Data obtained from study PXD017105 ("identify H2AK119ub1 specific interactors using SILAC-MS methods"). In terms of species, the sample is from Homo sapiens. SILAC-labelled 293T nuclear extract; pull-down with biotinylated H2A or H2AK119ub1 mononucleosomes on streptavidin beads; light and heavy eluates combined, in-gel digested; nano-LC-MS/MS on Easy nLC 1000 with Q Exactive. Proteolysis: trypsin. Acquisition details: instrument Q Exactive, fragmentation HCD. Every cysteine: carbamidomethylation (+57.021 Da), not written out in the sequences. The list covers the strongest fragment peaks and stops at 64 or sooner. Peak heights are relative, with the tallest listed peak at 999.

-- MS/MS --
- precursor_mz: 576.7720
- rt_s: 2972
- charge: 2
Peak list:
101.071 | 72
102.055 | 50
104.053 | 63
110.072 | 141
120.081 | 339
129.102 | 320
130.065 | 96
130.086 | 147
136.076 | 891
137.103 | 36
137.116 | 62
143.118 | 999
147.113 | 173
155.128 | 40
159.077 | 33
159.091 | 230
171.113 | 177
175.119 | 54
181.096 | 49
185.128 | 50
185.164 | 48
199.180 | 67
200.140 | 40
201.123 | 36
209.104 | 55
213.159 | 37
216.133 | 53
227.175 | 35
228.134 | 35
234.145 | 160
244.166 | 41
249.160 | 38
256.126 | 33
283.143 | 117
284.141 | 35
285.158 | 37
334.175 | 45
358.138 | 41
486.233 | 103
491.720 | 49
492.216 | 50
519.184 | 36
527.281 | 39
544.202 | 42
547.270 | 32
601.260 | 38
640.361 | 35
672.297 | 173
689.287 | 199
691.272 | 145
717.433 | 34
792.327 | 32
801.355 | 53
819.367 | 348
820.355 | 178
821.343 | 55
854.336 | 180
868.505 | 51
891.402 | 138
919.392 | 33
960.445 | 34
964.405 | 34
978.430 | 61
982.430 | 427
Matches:
#1 GIYFADMVSK with a sodium ion in place of a proton (+21.982 Da); the site is not settled: probable
Organism: Homo sapiens; Measured neutral mass: 1151.529 Da
Fragment matches: 143.118 (a2) | 136.076 (imm Y) | 982.430 (y8) | 819.367 (y7) | 120.081 (imm F) | 129.102 (y1-H2O) | 689.287 (b6) | 171.113 (b2) | 147.113 (y1) | 672.297 (y6) | 234.145 (y2) | 130.086 (y1-NH3) | 891.402 (a8) | 104.053 (imm M) | 216.133 (y2-H2O) | 801.355 (y7-H2O) | 491.720 (y8++) | 334.175 (b3) | 601.260 (y5) | 519.184 (YFAD(+21.98) internal) | 919.392 (b8)